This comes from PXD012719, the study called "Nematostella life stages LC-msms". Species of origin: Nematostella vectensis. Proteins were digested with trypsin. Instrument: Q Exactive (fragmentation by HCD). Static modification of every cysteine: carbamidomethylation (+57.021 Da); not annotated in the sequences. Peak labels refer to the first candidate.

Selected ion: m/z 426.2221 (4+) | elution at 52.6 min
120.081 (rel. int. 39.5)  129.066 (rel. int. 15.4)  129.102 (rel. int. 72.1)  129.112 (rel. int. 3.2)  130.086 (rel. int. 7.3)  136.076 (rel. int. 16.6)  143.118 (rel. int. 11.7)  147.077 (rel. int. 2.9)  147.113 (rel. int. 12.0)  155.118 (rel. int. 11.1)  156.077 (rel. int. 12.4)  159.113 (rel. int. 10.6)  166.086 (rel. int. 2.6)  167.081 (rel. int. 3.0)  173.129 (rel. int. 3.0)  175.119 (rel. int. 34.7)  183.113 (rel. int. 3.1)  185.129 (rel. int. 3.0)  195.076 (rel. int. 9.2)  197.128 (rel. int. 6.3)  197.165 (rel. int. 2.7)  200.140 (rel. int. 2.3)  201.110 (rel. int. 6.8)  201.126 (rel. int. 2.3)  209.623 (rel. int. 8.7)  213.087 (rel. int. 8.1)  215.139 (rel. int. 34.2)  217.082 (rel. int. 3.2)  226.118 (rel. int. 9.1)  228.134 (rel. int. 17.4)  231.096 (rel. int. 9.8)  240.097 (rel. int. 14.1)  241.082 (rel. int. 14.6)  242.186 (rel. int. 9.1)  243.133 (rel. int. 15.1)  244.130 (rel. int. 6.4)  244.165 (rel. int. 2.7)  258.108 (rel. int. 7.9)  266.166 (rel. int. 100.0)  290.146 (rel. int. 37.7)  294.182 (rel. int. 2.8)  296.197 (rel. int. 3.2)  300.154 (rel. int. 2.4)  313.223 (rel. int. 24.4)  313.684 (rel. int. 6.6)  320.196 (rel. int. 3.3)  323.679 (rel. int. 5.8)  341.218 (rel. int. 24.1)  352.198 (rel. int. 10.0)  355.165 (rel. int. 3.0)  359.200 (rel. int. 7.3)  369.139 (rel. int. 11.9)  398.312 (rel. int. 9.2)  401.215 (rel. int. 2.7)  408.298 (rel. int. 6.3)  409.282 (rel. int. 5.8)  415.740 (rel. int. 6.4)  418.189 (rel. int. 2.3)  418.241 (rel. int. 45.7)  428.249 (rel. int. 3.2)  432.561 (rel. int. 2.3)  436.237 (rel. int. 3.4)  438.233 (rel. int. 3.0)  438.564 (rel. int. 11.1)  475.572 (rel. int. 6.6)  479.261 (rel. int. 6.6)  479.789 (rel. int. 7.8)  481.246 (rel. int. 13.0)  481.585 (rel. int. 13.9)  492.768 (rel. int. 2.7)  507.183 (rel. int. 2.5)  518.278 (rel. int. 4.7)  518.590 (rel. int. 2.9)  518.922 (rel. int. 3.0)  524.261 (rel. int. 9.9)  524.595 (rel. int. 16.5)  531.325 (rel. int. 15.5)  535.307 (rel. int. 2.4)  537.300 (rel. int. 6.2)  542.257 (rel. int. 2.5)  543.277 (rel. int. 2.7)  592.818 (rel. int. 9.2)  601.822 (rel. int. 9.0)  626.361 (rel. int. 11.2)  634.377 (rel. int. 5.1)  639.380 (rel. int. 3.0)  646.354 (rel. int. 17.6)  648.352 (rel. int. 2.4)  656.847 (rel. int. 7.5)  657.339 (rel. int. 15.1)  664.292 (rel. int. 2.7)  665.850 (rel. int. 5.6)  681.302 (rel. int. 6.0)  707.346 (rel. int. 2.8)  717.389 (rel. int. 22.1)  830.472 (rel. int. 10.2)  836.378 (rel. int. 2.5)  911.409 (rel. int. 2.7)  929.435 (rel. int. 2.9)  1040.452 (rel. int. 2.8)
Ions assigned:
| m/z | ion |
|---|---|
| 266.166 | y4²⁺ |
| 418.241 | y3 |
| 290.146 | y2 |
| 175.119 | y1 |
| 215.139 | a2 |
| 313.223 | internal KLA |
| 717.389 | y6 |
| 646.354 | y5 |
| 531.325 | y4 |
| 657.339 | y11-NH3²⁺ |
| 243.133 | b2 |
| 240.097 | internal EQ-H2O |
| 830.472 | y7 |
| 592.818 | y10-H2O²⁺ |
| 242.186 | internal KL |
| 601.822 | y10²⁺ |
| 209.623 | y3²⁺ |
| 258.108 | internal EQ |
| 479.789 | y8²⁺ |
| 656.847 | y11-H2O²⁺ |
| 359.200 | y6²⁺ |
| 201.110 | y3-NH3²⁺ |
| 244.130 | internal DK |
| 415.740 | y7²⁺ |
| 537.300 | y9²⁺ |
| 323.679 | y5²⁺ |
| 665.850 | y11²⁺ |
| 320.196 | y8³⁺ |
| 428.249 | internal DKLA |
| 129.112 | immonium R |
| 185.129 | internal LA |
| 401.215 | y3-NH3 |
| 300.154 | internal LAD |
Call: LEEQEDKLADLKDR
Match probability: 99%
Modified residues: none | Elemental formula: C71H120N20O28 | Calculated mass: 1700.8581 Da | Protein: Tropomyosin (NEMVEDRAFT_v1g184098, A7S0C0) | Residues: 66-79 | Protein's organism: Nematostella vectensis | Neutral mass: 1700.859 Da | Order not shown by the fragments: L1-E2